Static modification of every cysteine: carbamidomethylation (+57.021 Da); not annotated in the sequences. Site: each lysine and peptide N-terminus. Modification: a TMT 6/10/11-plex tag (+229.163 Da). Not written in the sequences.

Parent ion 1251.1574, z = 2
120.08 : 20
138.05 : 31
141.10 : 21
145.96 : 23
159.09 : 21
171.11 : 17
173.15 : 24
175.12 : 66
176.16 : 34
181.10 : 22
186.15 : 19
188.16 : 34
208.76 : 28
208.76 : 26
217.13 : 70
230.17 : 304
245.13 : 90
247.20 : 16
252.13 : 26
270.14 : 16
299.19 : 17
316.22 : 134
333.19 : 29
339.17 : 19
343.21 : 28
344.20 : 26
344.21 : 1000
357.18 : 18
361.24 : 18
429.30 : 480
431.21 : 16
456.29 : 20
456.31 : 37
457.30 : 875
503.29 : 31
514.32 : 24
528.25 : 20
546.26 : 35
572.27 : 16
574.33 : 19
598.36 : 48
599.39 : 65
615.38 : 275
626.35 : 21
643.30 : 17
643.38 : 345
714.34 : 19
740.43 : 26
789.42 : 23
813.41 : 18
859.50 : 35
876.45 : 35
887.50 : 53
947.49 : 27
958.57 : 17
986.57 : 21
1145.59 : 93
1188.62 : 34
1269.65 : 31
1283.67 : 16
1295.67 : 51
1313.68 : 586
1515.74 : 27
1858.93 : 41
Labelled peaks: imm F at 120.08 | imm W at 159.09 | internal AV at 171.11 | y1 at 175.12 | internal PF-CO at 217.13 | cleaved tag at 230.17 | internal PF at 245.13 | internal APT-H2O at 252.13 | internal APT at 270.14 | a1 at 316.22 | y3 at 333.19 | internal PFV at 344.20 | b1 at 344.21 | internal PTAS at 357.18 | a2 at 429.30 | internal WPF at 431.21 | b2 at 457.30 | y5 at 503.29 | internal PFVSD at 546.26 | internal PTASSQ at 572.27 | y6 at 574.33 | a3 at 615.38 | b3-NH3 at 626.35 | internal PFVSDP at 643.30 | b3 at 643.38 | b4 at 740.43 | y8 at 789.42 | a5 at 859.50 | y9 at 876.45 | b5 at 887.50 | y10 at 947.49 | a6 at 958.57 | b6 at 986.57 | y12 at 1145.59 | b8 at 1188.62 | y14-H2O at 1295.67 | y14 at 1313.68 | y16 at 1515.74 | y19 at 1858.93
Match: NLWPFVSDPAPTASSQAAVSAR (99%)
Mods: only the fixed ones
Calculated mass: 2500.2913 Da
Bonds covered: 15 of 21
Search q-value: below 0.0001
Species: Homo sapiens
Neutral mass: 2500.300 Da

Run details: Sample source (organism): Homo sapiens. Sample details: run type: fraction series; material: cells; fraction: 7. Digestion: trypsin. Fragmentation by HCD; spectra measured on Q Exactive HF.